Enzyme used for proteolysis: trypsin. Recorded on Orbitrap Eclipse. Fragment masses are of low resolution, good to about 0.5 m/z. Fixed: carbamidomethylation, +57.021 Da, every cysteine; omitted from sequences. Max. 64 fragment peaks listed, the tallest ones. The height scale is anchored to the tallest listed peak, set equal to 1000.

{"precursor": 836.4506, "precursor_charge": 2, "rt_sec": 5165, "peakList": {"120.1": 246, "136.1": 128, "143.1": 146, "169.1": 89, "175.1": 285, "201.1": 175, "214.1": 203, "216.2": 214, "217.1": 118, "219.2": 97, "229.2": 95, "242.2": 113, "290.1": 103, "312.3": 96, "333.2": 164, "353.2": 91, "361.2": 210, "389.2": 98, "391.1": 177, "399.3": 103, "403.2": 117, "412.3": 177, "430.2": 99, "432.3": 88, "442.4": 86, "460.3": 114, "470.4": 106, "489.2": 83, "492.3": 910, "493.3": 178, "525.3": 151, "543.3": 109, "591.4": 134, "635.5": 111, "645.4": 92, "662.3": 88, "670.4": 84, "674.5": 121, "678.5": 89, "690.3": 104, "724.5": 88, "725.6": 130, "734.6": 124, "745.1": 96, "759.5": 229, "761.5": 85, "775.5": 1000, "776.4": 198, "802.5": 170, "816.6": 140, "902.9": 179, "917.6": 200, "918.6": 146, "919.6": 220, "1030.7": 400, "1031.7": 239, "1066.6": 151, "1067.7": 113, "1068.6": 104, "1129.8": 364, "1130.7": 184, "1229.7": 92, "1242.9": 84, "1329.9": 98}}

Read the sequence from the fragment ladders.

A precursor at m/z 836.4506 with charge 2+ means a neutral mass of 1670.887 Da.

From the C-terminus, the y series, with water plus one proton (19.018) as its origin:
y1 175.1: +156.1 = R
y2 290.1: +115.0 = D
y3 403.2: +113.1 = L/I
y ion 674.5: +271.3 = tentatively D + R, order unknown
y ion 802.5: +128.0 = K/Q
y ion 917.6: +115.1 = D
y ion 1030.7: +113.1 = L/I
y ion 1129.8: +99.1 = V
y ion 1242.9: +113.1 = L/I
y ion 1329.9: +87.0 = S
Spacing between the final y ion and MH+: 342.0 = tentatively R + W, order unknown

b ladder, starting at 1.007 for a proton, read from the N-terminus:
b2 229.2: +228.2 = tentatively D + L/I, or E + V, or M + P, or N + N, order unknown
b4 430.2: +201.0 = tentatively N + S, order unknown
b5 543.3: +113.1 = L/I

Between the cleavages of b 229.2 and y 1329.9, by the precursor mass: 113.8 = N

What the steps support is <228.2>NSLVLD(K/Q)<271.3>LDR; they leave the rest open. L = Leu or Ile.

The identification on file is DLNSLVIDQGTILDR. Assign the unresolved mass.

228.2: DL, 228.111 by calculation
271.3: GTI, 271.153 by calculation
Calculated mass 1670.884 Da; observed 1670.887 Da.

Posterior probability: 99%
Matched peaks:
175.1: y1
290.1: y2
403.2: y3
674.5: y6
802.5: y7
917.6: y8
1030.7: y9
1129.8: y10
1242.9: y11
1329.9: y12
229.2: b2
430.2: b4
543.3: b5
412.3: b4-H2O
525.3: b5-H2O
918.6: y8 13C
1031.7: y9 13C
1130.7: y10 13C